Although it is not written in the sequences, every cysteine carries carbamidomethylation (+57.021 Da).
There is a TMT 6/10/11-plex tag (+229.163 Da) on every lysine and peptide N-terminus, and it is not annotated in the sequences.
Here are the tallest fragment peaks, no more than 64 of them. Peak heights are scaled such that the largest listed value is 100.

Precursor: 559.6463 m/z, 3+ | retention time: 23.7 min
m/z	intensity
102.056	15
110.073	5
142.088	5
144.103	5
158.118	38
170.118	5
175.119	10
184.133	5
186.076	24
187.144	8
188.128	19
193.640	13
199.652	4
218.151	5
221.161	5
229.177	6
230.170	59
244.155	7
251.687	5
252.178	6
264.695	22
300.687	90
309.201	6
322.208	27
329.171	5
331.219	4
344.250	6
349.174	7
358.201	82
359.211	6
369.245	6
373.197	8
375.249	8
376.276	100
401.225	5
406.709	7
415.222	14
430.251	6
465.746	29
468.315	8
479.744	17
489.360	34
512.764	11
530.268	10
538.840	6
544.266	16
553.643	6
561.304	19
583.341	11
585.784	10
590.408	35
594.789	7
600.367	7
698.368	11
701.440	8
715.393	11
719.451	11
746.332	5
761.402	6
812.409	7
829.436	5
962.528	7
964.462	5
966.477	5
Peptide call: RVDDNEETIK
Assignment confidence: near certain
Not ruled out: nothing close
PTMs: only the fixed ones | Monoisotopic mass: 1675.9147 Da | Error: +1.4 ppm | Explained intensity: 61% | Bond coverage: 8 of 9 | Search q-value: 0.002 | From protein: Adenylate kinase isoenzyme 1 (Ak1, Q9R0Y5) | Location: 138-147 | Organism: Mus musculus | Neutral mass: 1675.917 Da
Identified fragments:
102.056	15	imm E
110.073	5	?
142.088	5	?
144.103	5	?
158.118	38	?
170.118	5	?
175.119	10	?
184.133	5	?
186.076	24	?
187.144	8	?
188.128	19	?
193.640	13	b1++
199.652	4	?
218.151	5	?
221.161	5	?
229.177	6	?
230.170	59	whole tag
244.155	7	?
251.687	5	?
252.178	6	?
264.695	22	?
300.687	90	b3++
309.201	6	?
322.208	27	?
329.171	5	?
331.219	4	?
344.250	6	?
349.174	7	?
358.201	82	b4++
359.211	6	?
369.245	6	?
373.197	8	?
375.249	8	?
376.276	100	y1+
401.225	5	?
406.709	7	b5-NH3++
415.222	14	b5++
430.251	6	?
465.746	29	?
468.315	8	b2-NH3+
479.744	17	b6++
489.360	34	y2+
512.764	11	?
530.268	10	?
538.840	6	?
544.266	16	b7++
553.643	6	precursor-H2O+++
561.304	19	?
583.341	11	b3-NH3+
585.784	10	b8-H2O++
590.408	35	y3+
594.789	7	b8++
600.367	7	b3+
698.368	11	b4-NH3+
701.440	8	y4-H2O+
715.393	11	b4+
719.451	11	y4+
746.332	5	?
761.402	6	?
812.409	7	b5-NH3+
829.436	5	b5+
962.528	7	y6+
964.462	5	?
966.477	5	?

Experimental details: Species of origin: Mus musculus. The sample: strain: C57BL/6 background; material: tibialis anterior muscle; health: mixed: healthy and Duchenne muscular dystrophy models; multiplexed genotypes: wild type, mdx, mdx52 (3 mice each); fraction: IEF fraction 39. The digest was prepared with trypsin. Fragmentation by HCD; spectra measured on Q Exactive.